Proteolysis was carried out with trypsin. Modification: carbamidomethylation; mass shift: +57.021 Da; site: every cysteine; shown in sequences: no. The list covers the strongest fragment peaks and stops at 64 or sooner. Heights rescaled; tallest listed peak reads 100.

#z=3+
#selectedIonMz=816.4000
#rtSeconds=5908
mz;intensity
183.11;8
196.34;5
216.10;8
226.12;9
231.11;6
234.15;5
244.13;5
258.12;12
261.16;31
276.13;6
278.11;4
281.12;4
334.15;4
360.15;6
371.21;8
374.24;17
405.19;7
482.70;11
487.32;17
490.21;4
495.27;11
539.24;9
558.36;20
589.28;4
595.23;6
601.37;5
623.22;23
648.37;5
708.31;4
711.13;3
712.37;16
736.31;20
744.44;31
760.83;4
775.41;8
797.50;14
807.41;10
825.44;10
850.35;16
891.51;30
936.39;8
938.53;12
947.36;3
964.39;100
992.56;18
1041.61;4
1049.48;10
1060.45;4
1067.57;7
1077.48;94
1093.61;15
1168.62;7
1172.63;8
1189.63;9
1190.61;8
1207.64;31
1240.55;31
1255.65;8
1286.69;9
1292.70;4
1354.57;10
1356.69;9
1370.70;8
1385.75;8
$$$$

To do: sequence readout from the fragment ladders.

The precursor at m/z 816.4000 with charge 3+ has a neutral mass of 2446.178 Da.

With water plus a proton (19.018) as the starting point, the y ladder from the C-terminus reads:
y2 261.16: +242.14 = perhaps E + L/I, or K + N (order unknown)
y3 374.24: +113.08 = L/I
y4 487.32: +113.08 = L/I
y5 558.36: +71.04 = A
y6 744.44: +186.08 = W
y7 891.51: +147.07 = F
y8 992.56: +101.05 = T
y9 1093.61: +101.05 = T
y10 1207.64: +114.03 = N
y11 1370.70: +163.06 = Y
From the last y ion to the intact peptide (MH+): 1076.49 = a gap, left open

From the N-terminus, the b series, with one proton (1.007) as its origin:
b ion 623.22: +622.21 = a gap, left open
b ion 736.31: +113.09 = L/I
b ion 850.35: +114.04 = N
b ion 964.39: +114.04 = N
b ion 1077.48: +113.09 = L/I
b ion 1240.55: +163.07 = Y

What the steps support is [622.21]LNNLYNTTFWALL[242.14]; they leave the rest open. L = Leu or Ile.

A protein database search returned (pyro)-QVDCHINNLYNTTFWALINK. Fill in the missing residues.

622.21: (pyro)-QVDC(cam)H, 622.217 by calculation
242.14: NK, 242.138 by calculation
The whole peptide comes to 2446.174 Da, against 2446.178 measured.

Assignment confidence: 0.99
Fragment annotation:
964.39 b8
1077.48 b9
744.44 y6
1240.55 b10
1207.64 y10
261.16 y2
891.51 y7
623.22 b5
558.36 y5
736.31 b6
992.56 y8
374.24 y3
487.32 y4
850.35 b7
1093.61 y9
258.12 int. WA
482.70 b8++
1049.48 a9
1354.57 b11
539.24 b9++
1189.63 y10-H2O
216.10 int. NT
1190.61 y10-NH3
1370.70 y11
371.21 int. WAL
183.11 a2
405.19 int. FWA
595.23 a5
244.13 y2-NH3
278.11 int. YN
1060.45 b9-NH3
708.31 a6
334.15 int. FW
947.36 b8-NH3